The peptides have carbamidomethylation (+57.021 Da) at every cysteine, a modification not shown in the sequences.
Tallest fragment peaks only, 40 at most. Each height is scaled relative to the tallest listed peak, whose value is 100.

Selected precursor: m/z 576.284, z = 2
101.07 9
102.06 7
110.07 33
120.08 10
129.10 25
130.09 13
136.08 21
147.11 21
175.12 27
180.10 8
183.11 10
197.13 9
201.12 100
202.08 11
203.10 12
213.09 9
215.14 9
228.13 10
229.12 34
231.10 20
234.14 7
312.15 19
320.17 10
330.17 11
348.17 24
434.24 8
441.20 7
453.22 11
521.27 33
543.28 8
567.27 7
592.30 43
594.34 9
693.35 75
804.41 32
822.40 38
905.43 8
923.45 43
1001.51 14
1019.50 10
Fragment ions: 175.12 y1, 434.24 y4, 521.27 y5, 592.30 y6, 693.35 y7, 822.40 y8, 923.45 y9, 229.12 b2, 330.17 b3, 905.43 y9-H2O, 453.22 y9-H2O++, 1019.50 y10-NH3, 312.15 b3-H2O, 441.20 b4-H2O, 201.12 a2, 197.13 internal LT-H2O, 203.10 internal TQ[+0.9840]-CO, 213.09 internal TQ[+0.9840]-H2O, 215.14 internal LT, 231.10 internal TQ[+0.9840]
Possible sequences:
1. DLTQ[+0.9840]TASSTAR | almost certain, 99%
PTMs: deamidation on Q4 | Molecular formula: C45H78N14O21 | Theoretical neutral mass: 1150.5466 Da | Cleavages seen: 7 of 10 | Taxon: Homo sapiens | Residues the ladder does not order: D1-L2, S8-A10

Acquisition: Taxon: Homo sapiens. The sample: material: cell line; strain: OVISE. Proteins were subjected to digestion with trypsin. Fragment ions were generated by HCD.